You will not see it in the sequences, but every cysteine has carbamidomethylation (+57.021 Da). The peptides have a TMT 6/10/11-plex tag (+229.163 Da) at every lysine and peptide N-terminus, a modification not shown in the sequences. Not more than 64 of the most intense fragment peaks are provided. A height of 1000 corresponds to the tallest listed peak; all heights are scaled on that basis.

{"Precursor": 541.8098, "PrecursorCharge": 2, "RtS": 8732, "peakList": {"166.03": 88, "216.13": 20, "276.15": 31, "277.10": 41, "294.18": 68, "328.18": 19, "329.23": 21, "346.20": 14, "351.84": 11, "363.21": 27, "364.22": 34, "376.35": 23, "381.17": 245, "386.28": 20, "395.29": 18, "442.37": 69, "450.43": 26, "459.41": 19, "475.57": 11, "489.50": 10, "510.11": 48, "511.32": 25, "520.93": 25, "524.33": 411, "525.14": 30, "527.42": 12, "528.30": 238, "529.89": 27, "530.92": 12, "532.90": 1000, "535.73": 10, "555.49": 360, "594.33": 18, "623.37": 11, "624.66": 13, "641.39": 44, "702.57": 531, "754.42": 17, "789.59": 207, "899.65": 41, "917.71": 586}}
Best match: VLIFSQM(ox) (fair) or VLLFSQM(ox) (speculative)
Leucine and isoleucine cannot be told apart here.
Measured neutral mass: 1081.605 Da
Assignments, assuming the first: 166.03: y1; 276.15: y2-H2O; 277.10: y2-NH3; 294.18: y2; 329.23: b1; 363.21: y3-H2O; 364.22: y3-NH3; 381.17: y3; 442.37: b2; 528.30: y4; 532.90: parent-H2O++; 555.49: b3; 641.39: y5; 702.57: b4; 789.59: b5; 899.65: b6-H2O; 917.71: b6

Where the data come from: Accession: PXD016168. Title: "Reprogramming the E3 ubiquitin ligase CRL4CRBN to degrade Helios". Sample source (organism): Homo sapiens. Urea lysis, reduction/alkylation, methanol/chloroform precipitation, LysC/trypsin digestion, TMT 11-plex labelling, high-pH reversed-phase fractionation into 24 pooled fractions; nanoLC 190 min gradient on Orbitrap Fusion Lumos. Sample conditions: run type: fraction series; strain: Jurkat; material: cells; health: T-cell acute lymphoblastic leukemia cell line; time: 4 hours; tmt channels: vehicle (DMSO) x3, ALV1 1 µM, ALV2 1 µM; fraction: 11. Proteins were digested with trypsin. Instrument: Orbitrap Fusion Lumos; fragmentation: CID. The fragment scans are low resolution (about ±0.5 m/z).